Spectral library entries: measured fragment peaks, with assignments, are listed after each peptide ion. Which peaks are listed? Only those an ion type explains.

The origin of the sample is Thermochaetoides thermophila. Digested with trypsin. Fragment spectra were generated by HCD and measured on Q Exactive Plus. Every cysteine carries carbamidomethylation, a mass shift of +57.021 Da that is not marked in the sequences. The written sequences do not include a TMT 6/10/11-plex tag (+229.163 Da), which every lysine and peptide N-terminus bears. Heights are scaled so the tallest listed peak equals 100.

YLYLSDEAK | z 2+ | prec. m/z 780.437
136.075	10	imm. Y
230.169	100	cleaved tag
365.237	27	a(1)
376.274	39	y(1)
393.232	69	b(1)
447.311	27	y(2)
478.321	12	a(2)
506.316	59	b(2)
576.354	43	y(3)
641.384	14	a(3)
669.379	59	b(3)
691.380	20	y(4)
771.433	23	precursor-H2O^2
778.413	58	y(5)
782.464	42	b(4)
869.492	10	b(5)
891.497	49	y(6)
984.523	49	b(6)
1054.559	55	y(7)
1113.565	26	b(7)
1167.645	44	y(8)
1184.604	16	b(8)
Chance of being right: 0.99

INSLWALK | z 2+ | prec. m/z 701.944
159.091	13	imm. W
230.170	100	cleaved tag
315.258	31	a(1)
343.253	40	b(1)
376.275	90	y(1)
457.296	22	b(2)
489.359	43	y(2)
516.334	15	a(3)
544.328	32	b(3)
560.396	48	y(3)
629.417	17	a(4)
657.412	49	b(4)
692.936	12	precursor-H2O^2
693.433	29	precursor-NH3^2
746.476	62	y(4)
815.501	9	a(5)
843.492	41	b(5)
859.558	19	y(5)
914.529	49	b(6)
946.596	16	y(6)
1027.612	26	b(7)
1060.634	46	y(7)
Chance of being right: 0.99

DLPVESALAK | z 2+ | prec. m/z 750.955
230.170	51	cleaved tag
345.196	75	b(1)
376.275	46	y(1)
430.285	29	a(2)
447.312	27	y(2)
458.280	70	b(2)
555.334	9	b(3)
560.396	19	y(3)
631.434	13	y(4)
654.401	14	b(4)
718.466	30	y(5)
741.951	14	precursor-H2O^2
783.443	20	b(5)
847.508	24	y(6)
870.474	12	b(6)
941.514	18	b(7)
946.577	11	y(7)
1043.628	100	y(8)
1054.597	19	b(8)
1125.635	12	b(9)
1156.713	20	y(9)
Chance of being right: 0.99

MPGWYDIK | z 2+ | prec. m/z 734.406
159.091	10	imm. W
230.170	85	cleaved tag
333.215	39	a(1)
361.209	71	b(1)
376.274	31	y(1)
489.358	49	y(2)
515.283	5	b(3)
554.304	9	y(7)^2
604.385	18	y(3)
619.250	9	internal PGWYD
673.367	8	a(4)
701.363	7	b(4)
767.450	22	y(4)
953.529	9	y(5)
979.451	31	b(6)
1010.550	12	y(6)
1107.600	100	y(7)
Chance of being right: 0.99